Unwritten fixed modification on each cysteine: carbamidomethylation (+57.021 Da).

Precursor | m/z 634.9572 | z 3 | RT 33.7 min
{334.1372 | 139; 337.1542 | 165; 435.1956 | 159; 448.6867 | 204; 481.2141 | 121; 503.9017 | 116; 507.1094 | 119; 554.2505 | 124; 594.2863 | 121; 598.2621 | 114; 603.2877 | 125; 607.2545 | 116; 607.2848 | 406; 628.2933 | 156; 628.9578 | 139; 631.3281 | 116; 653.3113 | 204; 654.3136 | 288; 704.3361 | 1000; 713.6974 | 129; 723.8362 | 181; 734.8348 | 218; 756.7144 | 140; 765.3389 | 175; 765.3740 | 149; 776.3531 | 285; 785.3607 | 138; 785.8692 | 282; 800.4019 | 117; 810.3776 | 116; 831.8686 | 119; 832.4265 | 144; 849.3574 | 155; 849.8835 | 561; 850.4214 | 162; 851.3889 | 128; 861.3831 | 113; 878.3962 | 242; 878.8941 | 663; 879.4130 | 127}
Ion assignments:
- y5, 607.2848
- y6 +P, 704.3361
- y7 +K, 832.4265
- y11(2+), 653.3113
- y12(2+) +Y, 734.8348
- y13(2+) +T, 785.3607
- y14(2+) +E, 849.8835
- y15(2+) +G, 878.3962
- b3 +FGE, 334.1372
- b4 +T, 435.1956
- b5 +Y, 598.2621
- y13-18(2+), 776.3531
- prec-18(3+), 628.9578
Candidate: FGETYTEQDKPPGYDR - confident
Modified residues: none
Molecular formula: C84H119N21O30
Monoisotopic mass: 1901.8432 Da
Share of listed intensity explained: 45%
Backbone bonds with an ion: 8 of 15
Precursor neutral mass: 1901.850 Da
Stretches of unproven order: T6-D9, P12-R16

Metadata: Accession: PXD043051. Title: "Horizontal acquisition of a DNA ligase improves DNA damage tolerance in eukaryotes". The sample is from Adineta vaga. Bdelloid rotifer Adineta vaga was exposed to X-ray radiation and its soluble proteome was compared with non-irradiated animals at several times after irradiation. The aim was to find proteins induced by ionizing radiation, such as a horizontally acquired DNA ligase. The sample: material: whole animal soluble protein extract. The protease here was trypsin. Data acquired on timsTOF Pro.